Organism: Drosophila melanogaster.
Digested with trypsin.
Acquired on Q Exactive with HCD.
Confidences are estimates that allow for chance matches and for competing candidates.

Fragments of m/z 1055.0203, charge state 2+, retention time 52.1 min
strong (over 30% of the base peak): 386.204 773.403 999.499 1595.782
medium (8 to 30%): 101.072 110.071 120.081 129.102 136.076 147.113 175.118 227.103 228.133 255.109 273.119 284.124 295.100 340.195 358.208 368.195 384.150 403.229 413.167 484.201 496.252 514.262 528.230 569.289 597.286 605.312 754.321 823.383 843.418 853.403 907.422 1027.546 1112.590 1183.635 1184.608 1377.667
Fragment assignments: 999.499 is y9, 773.403 is y7, 1595.782 is y15, 386.204 is b5, 358.208 is a5, 597.286 is internal-PGEEAL, 273.119 is b4, 1112.590 is y10, 368.195 is b5-H2O, 129.102 is y1-H2O, 484.201 is internal-PGEEA, 496.252 is b6-H2O, 413.167 is internal-PGEE, 147.113 is y1, 228.133 is internal-GGL, 101.072 is immonium Q, 284.124 is internal-PGE, 255.109 is b4-H2O, 528.230 is internal-PATEE, 514.262 is b6, 605.312 is y5, 227.103 is internal-PE
Leading candidate: SAGGLQPGEEALPEPATEEVK 0.90
Mods: none; Elemental formula: C90H145N23O35; Monoisotopic mass: 2108.0273 Da; Precursor mass error: -0.6 ppm; Cleavages seen: 8 of 20; Protein match: Ubiquitin carboxyl-terminal hydrolase (Usp5, Q9VZU7); Organism: Drosophila melanogaster; Neutral mass: 2108.026 Da; Order taken from the database: S1-G4, P7-A11, P13-E14, P15-A16, T17-V20